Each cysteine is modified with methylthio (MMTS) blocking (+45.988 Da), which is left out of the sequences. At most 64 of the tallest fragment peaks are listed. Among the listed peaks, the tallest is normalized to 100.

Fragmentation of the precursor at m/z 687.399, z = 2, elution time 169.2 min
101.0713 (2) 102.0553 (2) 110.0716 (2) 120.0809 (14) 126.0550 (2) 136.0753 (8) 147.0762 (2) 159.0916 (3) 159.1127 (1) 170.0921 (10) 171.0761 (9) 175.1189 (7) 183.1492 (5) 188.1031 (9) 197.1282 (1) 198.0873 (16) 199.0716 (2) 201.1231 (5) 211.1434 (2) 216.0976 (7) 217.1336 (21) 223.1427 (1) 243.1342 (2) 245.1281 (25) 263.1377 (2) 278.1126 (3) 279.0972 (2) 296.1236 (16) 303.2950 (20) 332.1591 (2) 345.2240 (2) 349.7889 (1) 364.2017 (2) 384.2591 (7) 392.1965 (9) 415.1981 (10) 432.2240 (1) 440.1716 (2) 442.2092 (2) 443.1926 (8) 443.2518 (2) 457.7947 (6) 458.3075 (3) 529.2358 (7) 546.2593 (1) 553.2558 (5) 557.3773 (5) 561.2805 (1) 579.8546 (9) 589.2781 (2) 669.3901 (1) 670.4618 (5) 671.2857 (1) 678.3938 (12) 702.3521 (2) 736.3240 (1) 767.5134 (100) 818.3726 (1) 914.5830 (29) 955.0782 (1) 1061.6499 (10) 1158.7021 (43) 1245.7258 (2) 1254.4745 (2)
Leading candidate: QSPFFPIVLGIR (0.99)
Elemental formula: C67H104N16O15
Calculated mass: 1372.7867 Da
Bonds covered: 10 of 11
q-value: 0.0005
From protein: Retrotransposon-derived protein PEG10 (Peg10, Q7TN75)
Position in protein: 487-498
Precursor neutral mass: 1372.783 Da
Ion assignments: y1 (175.1189), y3 (345.2240), y4 (458.3075), y5 (557.3773), y6 (670.4618), y7 (767.5134), y7 2+ (384.2591), y8 (914.5830), y8 2+ (457.7947), y9 (1061.6499), y10 (1158.7021), y10 2+ (579.8546), y11 (1245.7258), b2 (216.0976), b2-H2O (198.0873), b2-NH3 (199.0716), b3-NH3 (296.1236), b4-H2O (442.2092), b4-NH3 (443.1926), b5-H2O (589.2781), a1 (101.0713), a2 (188.1031), p-H2O 2+ (678.3938), int(PI-CO) (183.1492), int(PI) (211.1434), int(PF-CO) (217.1336), int(PF) (245.1281), int(SPF) (332.1591), int(PFF) (392.1965), F immonium (120.0809)

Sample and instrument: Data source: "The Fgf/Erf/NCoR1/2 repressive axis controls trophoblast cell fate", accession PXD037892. The sample was sourced from Mus musculus. Conditions of this sample: strain: TSGFP trophoblast stem cell line; material: trophoblast stem cells; genotype: Tbl1x-3xFlag overexpression; treatment: PD0325901; dose: 3 µM; extract: anti-FLAG co-immunoprecipitation of nuclear extract, on-bead digest; method: Q Exactive HF. Enzyme used for proteolysis: trypsin. Precursor fragmentation: HCD.